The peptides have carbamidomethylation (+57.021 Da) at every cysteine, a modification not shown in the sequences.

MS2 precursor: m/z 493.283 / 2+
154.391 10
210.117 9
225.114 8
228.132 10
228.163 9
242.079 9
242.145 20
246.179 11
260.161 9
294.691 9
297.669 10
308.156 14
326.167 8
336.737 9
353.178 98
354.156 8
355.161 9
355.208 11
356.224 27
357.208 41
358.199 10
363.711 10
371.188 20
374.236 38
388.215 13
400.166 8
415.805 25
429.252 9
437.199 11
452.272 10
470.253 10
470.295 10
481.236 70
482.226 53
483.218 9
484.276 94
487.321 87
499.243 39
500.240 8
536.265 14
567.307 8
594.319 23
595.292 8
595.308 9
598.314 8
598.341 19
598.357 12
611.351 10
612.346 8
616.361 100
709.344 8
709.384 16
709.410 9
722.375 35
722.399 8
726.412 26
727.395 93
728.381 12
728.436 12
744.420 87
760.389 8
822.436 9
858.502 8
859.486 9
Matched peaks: QV internal 228.132; b2 242.145; y2 246.179; b3-NH3 353.178; y3-H2O 356.224; y3-NH3 357.208; y6-H2O 2+ 363.711; LQE internal 371.188; y3 374.236; y7 2+ 429.252; ELQV internal 470.253; y4-NH3 470.295; b4-H2O 481.236; b4-NH3 482.226; prec-H2O 2+ 484.276; y4 487.321; b4 499.243; b5-H2O 594.319; b5-NH3 595.308; y5-H2O 598.357; y5 616.361; b6-H2O 722.375; y6-H2O 726.412; y6-NH3 727.395; y6 744.420; b7-NH3 822.436
Peptide matches:
- QLQELQVK, near certain
Calculated monoisotopic mass: 984.5604 Da | Intensity explained: 73% | Bonds covered: 6 of 7 | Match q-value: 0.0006 | Neutral mass: 984.551 Da | Residues the ladder does not order: V7-K8

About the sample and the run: Sampled organism(s): Homo sapiens. The sample: strain: FreeStyle 293-F; material: cells; treatment: vehicle (DMSO); time: 10 min. The peptides come from proteins digested with trypsin.